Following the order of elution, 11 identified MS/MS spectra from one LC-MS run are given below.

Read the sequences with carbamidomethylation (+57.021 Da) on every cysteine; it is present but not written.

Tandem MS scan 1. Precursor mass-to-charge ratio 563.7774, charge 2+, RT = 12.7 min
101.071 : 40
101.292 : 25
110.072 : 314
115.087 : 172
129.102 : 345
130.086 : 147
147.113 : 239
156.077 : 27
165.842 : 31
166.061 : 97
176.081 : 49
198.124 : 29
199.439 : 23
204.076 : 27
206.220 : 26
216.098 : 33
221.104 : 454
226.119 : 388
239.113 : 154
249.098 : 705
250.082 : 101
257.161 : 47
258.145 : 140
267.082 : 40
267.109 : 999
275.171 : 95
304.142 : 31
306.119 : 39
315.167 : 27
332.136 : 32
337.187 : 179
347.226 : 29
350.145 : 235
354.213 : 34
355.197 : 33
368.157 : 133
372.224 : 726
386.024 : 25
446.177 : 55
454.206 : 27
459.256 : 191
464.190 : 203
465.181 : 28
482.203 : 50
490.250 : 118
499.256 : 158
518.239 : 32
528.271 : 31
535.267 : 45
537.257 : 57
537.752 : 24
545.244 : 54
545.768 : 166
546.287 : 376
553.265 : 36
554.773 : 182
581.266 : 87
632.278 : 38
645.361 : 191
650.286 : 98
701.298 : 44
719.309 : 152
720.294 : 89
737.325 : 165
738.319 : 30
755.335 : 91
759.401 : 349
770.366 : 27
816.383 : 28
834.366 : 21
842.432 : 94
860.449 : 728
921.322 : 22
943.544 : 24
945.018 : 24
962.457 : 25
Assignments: {"267.109": "b2", "860.449": "y8", "372.224": "y3", "249.098": "b2-18", "226.119": "PQ internal", "546.287": "y5", "759.401": "y7", "129.102": "y1-18", "110.072": "immonium H", "147.113": "y1", "350.145": "b3-18", "464.190": "b4-18", "459.256": "y4", "645.361": "y6", "554.773": "precursor-18^2", "737.325": "b7-18", "499.256": "y9^2", "239.113": "a2", "130.086": "y1-17", "258.145": "y2-17", "368.157": "b3", "490.250": "y9-18^2", "650.286": "b6-18", "275.171": "y2", "842.432": "y8-18", "755.335": "b7", "581.266": "b5", "482.203": "b4", "257.161": "y2-18", "101.071": "immonium Q", "354.213": "y3-18", "355.197": "y3-17", "216.098": "TN internal", "528.271": "y5-18", "198.124": "PQ-28 internal", "465.181": "b4-17", "454.206": "a4", "315.167": "TNV internal", "834.366": "b8-18"}
Candidate peptides:
1) EHTNVSSPQK, almost certain

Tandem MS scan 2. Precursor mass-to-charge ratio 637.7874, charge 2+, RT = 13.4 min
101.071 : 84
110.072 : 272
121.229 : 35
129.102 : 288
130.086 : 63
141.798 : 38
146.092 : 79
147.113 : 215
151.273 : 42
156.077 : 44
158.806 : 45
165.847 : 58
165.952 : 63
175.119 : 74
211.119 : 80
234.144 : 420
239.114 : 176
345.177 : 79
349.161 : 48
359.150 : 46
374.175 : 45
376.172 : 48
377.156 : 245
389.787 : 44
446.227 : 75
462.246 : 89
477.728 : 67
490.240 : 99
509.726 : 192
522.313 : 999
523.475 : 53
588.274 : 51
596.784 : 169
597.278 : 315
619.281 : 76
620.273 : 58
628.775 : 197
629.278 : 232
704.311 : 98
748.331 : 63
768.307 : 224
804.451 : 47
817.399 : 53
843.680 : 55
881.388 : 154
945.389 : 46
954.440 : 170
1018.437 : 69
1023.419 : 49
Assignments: {"234.144": "y2", "129.102": "y1-18", "110.072": "immonium H", "377.156": "b3-17", "629.278": "precursor-17^2", "768.307": "y6", "147.113": "y1", "628.775": "precursor-18^2", "509.726": "y8^2", "239.114": "b2-18", "881.388": "y7", "490.240": "b4-17", "704.311": "y6-64", "101.071": "a1", "345.177": "y3-18", "619.281": "b5-17", "1018.437": "y8", "477.728": "y8-64^2", "130.086": "y1-17", "748.331": "b6-17", "1023.419": "b8-18", "376.172": "b3-18", "374.175": "b6-18^2"}
Candidate peptides:
1) QQHIEEM[Oxidation]ESK, almost certain

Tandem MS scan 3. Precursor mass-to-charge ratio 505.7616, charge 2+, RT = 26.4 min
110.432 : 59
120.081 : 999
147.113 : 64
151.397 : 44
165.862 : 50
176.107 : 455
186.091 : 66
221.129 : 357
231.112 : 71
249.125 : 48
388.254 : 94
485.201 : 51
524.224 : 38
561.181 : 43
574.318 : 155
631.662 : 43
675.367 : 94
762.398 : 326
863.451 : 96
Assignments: {"120.081": "immonium F", "221.129": "a2", "762.398": "y8", "574.318": "y6", "863.451": "y9", "388.254": "y4", "675.367": "y7", "231.112": "b2-18", "147.113": "y1", "249.125": "b2"}
Candidate peptides:
1) FTSTADGALK, almost certain

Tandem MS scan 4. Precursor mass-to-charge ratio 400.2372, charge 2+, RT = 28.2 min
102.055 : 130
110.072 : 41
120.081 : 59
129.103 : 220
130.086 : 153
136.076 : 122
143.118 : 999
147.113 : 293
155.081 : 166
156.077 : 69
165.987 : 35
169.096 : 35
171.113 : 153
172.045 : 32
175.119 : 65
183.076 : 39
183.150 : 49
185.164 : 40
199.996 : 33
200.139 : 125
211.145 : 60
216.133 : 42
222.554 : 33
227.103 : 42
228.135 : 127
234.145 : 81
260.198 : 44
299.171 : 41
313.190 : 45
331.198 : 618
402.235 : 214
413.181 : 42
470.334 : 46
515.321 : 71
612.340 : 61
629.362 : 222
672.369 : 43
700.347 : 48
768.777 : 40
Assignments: {"143.118": "a2", "331.198": "y3", "147.113": "y1", "629.362": "y6", "129.103": "y1-18", "402.235": "y4", "171.113": "b2", "130.086": "y1-17", "228.135": "IN internal", "200.139": "IN-28 internal", "234.145": "y2", "515.321": "y5", "612.340": "y6-17", "313.190": "y3-18", "216.133": "y2-18", "299.171": "NLA internal", "169.096": "AP internal"}
Candidate peptides:
1) GINLAPSK, almost certain

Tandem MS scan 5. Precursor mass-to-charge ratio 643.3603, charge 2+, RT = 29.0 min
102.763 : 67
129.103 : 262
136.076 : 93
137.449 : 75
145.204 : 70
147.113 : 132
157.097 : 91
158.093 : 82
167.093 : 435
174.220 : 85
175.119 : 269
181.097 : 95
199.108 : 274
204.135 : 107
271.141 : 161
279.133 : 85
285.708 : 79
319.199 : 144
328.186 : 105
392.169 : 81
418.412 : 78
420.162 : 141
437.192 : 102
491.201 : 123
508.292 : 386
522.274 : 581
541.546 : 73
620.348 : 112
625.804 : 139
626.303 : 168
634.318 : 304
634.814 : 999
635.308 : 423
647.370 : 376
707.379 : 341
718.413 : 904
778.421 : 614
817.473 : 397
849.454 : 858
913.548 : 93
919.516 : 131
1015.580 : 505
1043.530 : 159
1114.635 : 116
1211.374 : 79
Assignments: {"718.413": "y8", "1015.580": "y11", "817.473": "y9", "508.292": "y11^2", "647.370": "y7", "129.103": "a2", "271.141": "b3", "319.199": "y3", "147.113": "y1", "157.097": "b2"}
Candidate peptides:
1) VGNPTVAGATVTAK, almost certain

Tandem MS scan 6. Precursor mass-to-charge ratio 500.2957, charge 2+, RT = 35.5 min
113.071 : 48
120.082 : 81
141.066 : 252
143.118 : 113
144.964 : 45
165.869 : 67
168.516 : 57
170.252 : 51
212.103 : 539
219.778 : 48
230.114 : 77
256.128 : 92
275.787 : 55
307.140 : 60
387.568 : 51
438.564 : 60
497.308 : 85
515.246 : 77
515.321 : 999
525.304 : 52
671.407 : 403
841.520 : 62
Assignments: {"515.321": "y5", "212.103": "b3-18", "671.407": "y7", "141.066": "b2-18", "256.128": "PGT internal", "497.308": "y5-18", "230.114": "b3", "841.520": "y9"}
Candidate peptides:
1) GTAVGVPGTLK, highly likely

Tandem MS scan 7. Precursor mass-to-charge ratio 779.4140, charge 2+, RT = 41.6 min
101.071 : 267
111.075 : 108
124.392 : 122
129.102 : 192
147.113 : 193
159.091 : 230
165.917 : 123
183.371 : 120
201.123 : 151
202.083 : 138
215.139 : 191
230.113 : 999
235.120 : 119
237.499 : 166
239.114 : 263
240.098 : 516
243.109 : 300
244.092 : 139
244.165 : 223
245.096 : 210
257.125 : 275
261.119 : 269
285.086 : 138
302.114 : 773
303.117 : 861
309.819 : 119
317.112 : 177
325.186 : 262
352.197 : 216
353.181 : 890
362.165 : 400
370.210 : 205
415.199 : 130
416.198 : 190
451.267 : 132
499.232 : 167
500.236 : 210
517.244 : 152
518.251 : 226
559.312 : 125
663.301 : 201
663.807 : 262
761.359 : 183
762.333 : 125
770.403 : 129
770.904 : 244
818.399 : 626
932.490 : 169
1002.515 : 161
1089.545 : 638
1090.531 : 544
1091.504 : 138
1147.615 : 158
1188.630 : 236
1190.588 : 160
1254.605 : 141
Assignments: {"353.181": "b3-17", "1089.545": "y12", "818.399": "y9", "240.098": "b2-17", "257.125": "b2", "101.071": "a1", "239.114": "b2-18", "770.904": "precursor-17^2", "1188.630": "y13", "244.165": "y2", "352.197": "b3-18", "370.210": "b3", "147.113": "y1", "129.102": "y1-18", "1002.515": "y11", "202.083": "GGS internal", "451.267": "b4-18", "770.403": "precursor-18^2"}
Candidate peptides:
1) QQLVSALGGSANSTPK, highly likely

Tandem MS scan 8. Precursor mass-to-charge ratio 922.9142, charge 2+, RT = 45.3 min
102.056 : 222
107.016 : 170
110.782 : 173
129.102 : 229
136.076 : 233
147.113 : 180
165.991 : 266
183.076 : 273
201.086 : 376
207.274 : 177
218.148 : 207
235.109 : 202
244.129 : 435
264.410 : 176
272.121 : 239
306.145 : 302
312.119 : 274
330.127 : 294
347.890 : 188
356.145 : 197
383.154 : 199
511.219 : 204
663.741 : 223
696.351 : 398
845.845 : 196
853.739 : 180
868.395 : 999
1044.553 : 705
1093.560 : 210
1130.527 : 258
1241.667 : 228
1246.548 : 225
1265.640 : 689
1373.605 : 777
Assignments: {"868.395": "y8", "1373.605": "y13", "696.351": "y6", "201.086": "b2", "330.127": "b3", "312.119": "b3-18", "183.076": "b2-18", "1130.527": "y10", "272.121": "AEA internal", "136.076": "immonium Y", "129.102": "y1-18", "102.056": "a1", "218.148": "y2", "383.154": "b4-18", "147.113": "y1"}
Candidate peptides:
1) EAEAAGADYVGDSDYIAK, highly likely

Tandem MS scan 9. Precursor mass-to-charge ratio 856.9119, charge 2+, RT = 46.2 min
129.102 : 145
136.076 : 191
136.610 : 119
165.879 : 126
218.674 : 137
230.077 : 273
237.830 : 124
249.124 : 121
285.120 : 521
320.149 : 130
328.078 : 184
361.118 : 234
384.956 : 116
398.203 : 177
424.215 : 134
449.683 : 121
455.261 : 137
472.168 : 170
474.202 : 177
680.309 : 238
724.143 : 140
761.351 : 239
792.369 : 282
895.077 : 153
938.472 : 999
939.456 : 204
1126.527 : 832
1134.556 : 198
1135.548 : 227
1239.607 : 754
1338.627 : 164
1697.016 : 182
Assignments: {"938.472": "y9", "1126.527": "y11", "1239.607": "y12", "230.077": "b3", "361.118": "b4", "136.076": "immonium Y", "474.202": "b5", "129.102": "y1-18", "424.215": "y3"}
Candidate peptides:
1) GDGMIISTPTGSTAYNK, highly likely

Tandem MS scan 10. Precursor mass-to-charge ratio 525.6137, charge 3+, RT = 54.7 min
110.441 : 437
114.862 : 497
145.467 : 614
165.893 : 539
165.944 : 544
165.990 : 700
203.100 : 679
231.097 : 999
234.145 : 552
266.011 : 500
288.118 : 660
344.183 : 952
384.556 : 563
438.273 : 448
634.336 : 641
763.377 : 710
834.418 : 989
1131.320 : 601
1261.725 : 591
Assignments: {"231.097": "b2", "834.418": "y8", "344.183": "b3", "763.377": "y7", "203.100": "a2", "288.118": "EAS internal", "634.336": "y6", "234.145": "y2"}
Candidate peptides:
1) TELINAVAEASELSK, highly likely

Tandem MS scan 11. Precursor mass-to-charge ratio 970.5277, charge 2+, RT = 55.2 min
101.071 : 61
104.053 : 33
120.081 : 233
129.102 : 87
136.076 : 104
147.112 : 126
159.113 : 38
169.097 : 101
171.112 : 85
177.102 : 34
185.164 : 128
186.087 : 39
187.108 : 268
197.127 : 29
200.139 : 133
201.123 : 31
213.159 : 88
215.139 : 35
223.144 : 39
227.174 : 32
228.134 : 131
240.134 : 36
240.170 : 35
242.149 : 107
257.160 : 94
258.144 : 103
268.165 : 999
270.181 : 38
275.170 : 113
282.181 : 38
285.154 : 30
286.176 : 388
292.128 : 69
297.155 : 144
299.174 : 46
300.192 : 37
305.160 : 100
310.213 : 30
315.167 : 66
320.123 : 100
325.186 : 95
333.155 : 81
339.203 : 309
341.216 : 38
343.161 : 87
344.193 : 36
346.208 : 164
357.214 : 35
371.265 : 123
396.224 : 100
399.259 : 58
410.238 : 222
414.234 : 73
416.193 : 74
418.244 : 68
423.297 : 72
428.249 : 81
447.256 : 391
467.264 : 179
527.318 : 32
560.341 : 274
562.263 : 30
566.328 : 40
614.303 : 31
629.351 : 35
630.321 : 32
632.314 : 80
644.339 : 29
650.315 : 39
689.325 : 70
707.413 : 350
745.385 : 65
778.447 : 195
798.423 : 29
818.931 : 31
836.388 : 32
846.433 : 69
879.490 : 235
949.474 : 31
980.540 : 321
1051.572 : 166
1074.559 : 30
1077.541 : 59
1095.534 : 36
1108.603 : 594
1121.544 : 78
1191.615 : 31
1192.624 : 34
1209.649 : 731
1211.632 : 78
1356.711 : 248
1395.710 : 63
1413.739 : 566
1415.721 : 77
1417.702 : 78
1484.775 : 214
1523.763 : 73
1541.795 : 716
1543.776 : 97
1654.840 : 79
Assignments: {"268.165": "b3-18", "1209.649": "y12", "1541.795": "y16", "1108.603": "y11", "1413.739": "y14", "447.256": "y4", "286.176": "b3", "707.413": "y6", "980.540": "y9", "560.341": "y5", "187.108": "b2", "1356.711": "y13", "879.490": "y8", "120.081": "immonium F", "1484.775": "y15", "778.447": "y7", "1051.572": "y10", "346.208": "y3", "185.164": "VI-28 internal", "147.112": "y1", "371.265": "a4", "275.170": "y2", "242.149": "IGA internal", "258.144": "y2-17", "169.097": "b2-18", "257.160": "y2-18", "213.159": "VI internal", "129.102": "y1-18", "171.112": "IG internal", "333.155": "GAGF internal", "414.234": "LTAQ internal", "1395.710": "y14-18", "101.071": "immonium Q", "399.259": "b4", "566.328": "b7-18", "186.087": "GAG internal", "270.181": "VIG internal", "282.181": "SVI-18 internal", "341.216": "VIGA internal", "159.113": "a2", "300.192": "SVI internal", "215.139": "LT internal", "357.214": "SVIG internal", "1192.624": "y12-17", "527.318": "b6", "818.931": "y17-18^2", "197.127": "LT-18 internal"}
Candidate peptides:
1) VSVIGAGFTGATTAFLTAQK, almost certain

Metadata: The origin of the sample is Bacillus amyloliquefaciens. The sample: strain: Ba168 (CGMCC 6462); material: culture supernatant proteins; medium: inorganic nitrogen medium (glucose, ammonium sulfate); time: 72 h; extract: ammonium sulfate precipitate, tryptic digest. Proteins were subjected to digestion with trypsin. The instrument was Q Exactive.